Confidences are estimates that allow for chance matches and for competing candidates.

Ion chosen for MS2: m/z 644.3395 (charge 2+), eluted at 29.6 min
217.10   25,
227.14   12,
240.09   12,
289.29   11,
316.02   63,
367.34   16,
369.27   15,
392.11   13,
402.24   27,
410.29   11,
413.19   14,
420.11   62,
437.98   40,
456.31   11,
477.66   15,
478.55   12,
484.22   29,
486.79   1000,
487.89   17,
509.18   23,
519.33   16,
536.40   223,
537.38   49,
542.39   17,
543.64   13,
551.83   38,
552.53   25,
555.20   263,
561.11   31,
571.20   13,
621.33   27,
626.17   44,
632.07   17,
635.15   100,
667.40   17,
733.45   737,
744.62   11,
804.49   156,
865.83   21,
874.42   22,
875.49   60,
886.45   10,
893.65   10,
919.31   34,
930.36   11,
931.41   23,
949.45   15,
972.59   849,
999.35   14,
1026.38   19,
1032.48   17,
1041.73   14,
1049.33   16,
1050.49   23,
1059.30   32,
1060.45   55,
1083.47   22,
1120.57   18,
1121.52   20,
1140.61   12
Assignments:
b2: 217.10
b3: 316.02
y3: 402.24
b5: 484.22
y9(2+): 486.79
y10(2+): 536.40
b6: 555.20
prec-18(2+): 635.15
y6: 733.45
y7: 804.49
y8: 875.49
b9: 886.45
y9: 972.59
Peptide call: TDVPAAPSFINR - 0.99
Modifications: none
Monoisotopic mass: 1286.6619 Da
Precursor mass error: +2.0 ppm
Share of listed intensity explained: 78%
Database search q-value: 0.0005
Protein: Uncharacterized protein (FXB42_03720, A0A5D0WU99)
Location: 371-382
Precursor neutral mass: 1286.664 Da

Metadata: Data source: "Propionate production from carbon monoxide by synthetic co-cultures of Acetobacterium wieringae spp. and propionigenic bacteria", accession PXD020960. Organisms in this study: Acetobacterium wieringae and Anaerotignum neopropionicum DSM 3847. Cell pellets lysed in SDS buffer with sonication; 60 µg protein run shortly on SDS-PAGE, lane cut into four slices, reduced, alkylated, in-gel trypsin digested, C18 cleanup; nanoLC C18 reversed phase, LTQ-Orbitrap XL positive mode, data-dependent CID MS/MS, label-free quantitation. Sample details: strain: Acetobacterium wieringae strain JM + Anaerotignum neopropionicum DSM 3847; material: cell pellet; treatment: carbon monoxide with 20 mM acetate; medium: basal medium with 1 mM formate, 0.1 g/L yeast extract, 20 mM acetate, CO/N2/CO2 (50:30:20) headspace; time: day 15; extract: SDS lysate, in-gel trypsin digest; fraction: gel slice 3. Digested with trypsin. Precursor fragmentation: CID. Fragment masses are of low resolution, good to about 0.5 m/z.